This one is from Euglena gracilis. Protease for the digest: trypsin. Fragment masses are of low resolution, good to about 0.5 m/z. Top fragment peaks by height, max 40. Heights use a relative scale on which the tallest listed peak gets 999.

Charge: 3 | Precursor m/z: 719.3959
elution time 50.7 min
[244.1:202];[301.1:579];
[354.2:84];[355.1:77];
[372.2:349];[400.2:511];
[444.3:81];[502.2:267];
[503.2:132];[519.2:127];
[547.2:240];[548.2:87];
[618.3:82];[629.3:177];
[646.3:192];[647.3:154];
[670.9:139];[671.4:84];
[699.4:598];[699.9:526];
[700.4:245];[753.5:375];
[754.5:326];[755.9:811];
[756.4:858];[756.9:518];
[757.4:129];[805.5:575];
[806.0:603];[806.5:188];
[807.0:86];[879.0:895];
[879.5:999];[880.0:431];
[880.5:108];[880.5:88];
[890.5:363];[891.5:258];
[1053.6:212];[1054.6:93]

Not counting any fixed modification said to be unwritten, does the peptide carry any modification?
No modification to report.

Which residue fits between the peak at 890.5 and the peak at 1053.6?
gap=163.1; residue=tyrosine (Y); residue mass=163.1

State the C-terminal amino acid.
K (lysine).

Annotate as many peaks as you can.
mz,ion
879.5,y16^2+
756.4,y14^2+
806.0,y15^2+
699.4,y13^2+
301.1,b3
400.2,b4
753.5,y7
890.5,y8
891.5,y8 isotope
547.2,b5
1053.6,y9
244.1,y2
646.3,b6
629.3,b6-NH3
670.9,y12^2+
519.2,a5
1054.6,y9 isotope
548.2,b5 isotope
618.3,a6 or y11-H2O^2+
444.3,y4

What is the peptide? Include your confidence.
ADNVFVIGSSIYHPLVSLPK (prob. 0.99)

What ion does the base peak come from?
The signal at m/z 879.5 corresponds to y16^2+, namely the last 16 residues (FVIGSSIYHPLVSLPK), charge 2+.

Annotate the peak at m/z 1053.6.
Ion: y9. m/z: 1053.6. Corresponds to the last 9 residues (YHPLVSLPK), charge 1+.